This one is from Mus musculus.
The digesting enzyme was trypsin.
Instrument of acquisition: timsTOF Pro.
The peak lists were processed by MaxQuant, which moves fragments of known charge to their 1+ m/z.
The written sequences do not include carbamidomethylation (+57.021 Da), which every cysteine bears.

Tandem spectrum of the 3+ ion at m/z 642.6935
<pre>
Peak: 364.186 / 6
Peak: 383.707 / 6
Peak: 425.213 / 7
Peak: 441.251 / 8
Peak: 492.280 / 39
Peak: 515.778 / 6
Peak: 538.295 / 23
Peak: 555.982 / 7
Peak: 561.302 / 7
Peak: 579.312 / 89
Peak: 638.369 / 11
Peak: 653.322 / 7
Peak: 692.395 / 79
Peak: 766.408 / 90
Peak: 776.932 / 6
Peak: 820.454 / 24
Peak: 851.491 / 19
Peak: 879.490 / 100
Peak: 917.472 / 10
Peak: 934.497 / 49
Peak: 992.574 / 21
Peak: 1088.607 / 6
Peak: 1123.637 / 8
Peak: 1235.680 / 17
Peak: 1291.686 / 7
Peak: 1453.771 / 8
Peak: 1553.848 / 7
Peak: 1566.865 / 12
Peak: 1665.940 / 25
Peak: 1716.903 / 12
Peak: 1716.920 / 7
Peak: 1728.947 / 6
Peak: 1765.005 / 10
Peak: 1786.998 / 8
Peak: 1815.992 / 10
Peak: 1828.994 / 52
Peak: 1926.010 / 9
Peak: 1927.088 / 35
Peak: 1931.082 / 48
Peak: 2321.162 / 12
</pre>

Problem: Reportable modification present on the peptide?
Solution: None to report.

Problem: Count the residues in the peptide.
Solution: 17 residues.

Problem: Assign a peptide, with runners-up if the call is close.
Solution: LSHSLVELLNQISPTFK
Est. probability: 0.99

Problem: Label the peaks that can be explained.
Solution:
492.280 → y4
579.312 → y5 +S
692.395 → y6 +I
820.454 → y7 +Q
934.497 → y8 +N
425.213 → b4
538.295 → b5 +L
766.408 → b7 +VE
383.707 → b7^2
879.490 → b8 +L
992.574 → b9 +L
561.302 → y5-H2O
917.472 → y8-NH3
515.778 → y9-NH3^2
1088.607 → b10-H2O
851.491 → a8

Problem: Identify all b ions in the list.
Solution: b4, b5, b7, b8 and b9.

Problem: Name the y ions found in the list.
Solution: y4, y5, y6, y7 and y8.

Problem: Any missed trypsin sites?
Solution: Zero.

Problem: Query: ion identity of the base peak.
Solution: m/z 879.490 is due to b8, that is, the first 8 residues (LSHSLVEL), charge 1+.